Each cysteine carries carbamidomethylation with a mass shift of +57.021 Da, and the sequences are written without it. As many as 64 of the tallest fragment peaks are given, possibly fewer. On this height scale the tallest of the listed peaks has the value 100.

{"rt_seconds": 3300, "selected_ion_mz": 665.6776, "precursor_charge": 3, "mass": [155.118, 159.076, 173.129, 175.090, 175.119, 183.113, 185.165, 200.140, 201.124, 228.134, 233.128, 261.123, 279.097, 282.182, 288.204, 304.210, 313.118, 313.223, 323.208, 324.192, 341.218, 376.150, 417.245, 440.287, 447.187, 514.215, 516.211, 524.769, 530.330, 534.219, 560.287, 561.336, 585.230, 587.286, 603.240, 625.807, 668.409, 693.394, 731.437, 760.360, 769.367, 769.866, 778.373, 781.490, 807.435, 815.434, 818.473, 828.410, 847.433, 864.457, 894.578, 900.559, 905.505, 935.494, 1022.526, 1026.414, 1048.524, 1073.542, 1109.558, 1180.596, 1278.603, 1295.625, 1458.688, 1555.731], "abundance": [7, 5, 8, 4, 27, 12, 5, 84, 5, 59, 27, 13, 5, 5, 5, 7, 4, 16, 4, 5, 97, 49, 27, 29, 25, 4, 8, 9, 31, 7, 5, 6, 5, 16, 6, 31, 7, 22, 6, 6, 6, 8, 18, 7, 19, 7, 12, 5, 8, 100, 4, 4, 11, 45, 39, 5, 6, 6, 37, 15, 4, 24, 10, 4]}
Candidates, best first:
  NLLVPYDASSAGNYLIER (0.99)
Modified residues: none; Precursor error: +0.0 ppm; Intensity explained: 79%; Bonds covered: 15 of 17; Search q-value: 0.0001; Species: Synechocystis sp.; Precursor neutral mass: 1994.011 Da; Stretches of unproven order: N1-L2, I16-E17
Peak annotations: y1 175.119; y3 417.245; y4 530.330; y5 693.394; y6 807.435; y7 864.457; y8 935.494; y9 1022.526; y10 1109.558; y11 1180.596; y12 1295.625; y13 1458.688; y14 1555.731; y14++ 778.373; b2 228.134; b3 341.218; b4 440.287; b7 815.434; y7-NH3 847.433; y12-NH3 1278.603; y14-H2O++ 769.367; y14-NH3++ 769.866; b3-H2O 323.208; b3-NH3 324.192; a2 200.140; a3 313.223; internal-AS 159.076; internal-PY-CO 233.128; internal-PY 261.123; internal-YD 279.097; internal-PYD 376.150; internal-PYDA 447.187; internal-PYDAS 534.219

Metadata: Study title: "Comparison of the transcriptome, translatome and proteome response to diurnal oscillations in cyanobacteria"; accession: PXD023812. Organism(s): Synechocystis sp. PCC 6803 substr. GT-I. Experimental condition: strain: PCC 6803 substrain GT-I; material: cells; medium: BG-11; setting: turbidostat photobioreactor, artificial day-night light regime, 7% CO2. Cleaved with trypsin. These are HCD spectra acquired on Q Exactive HF.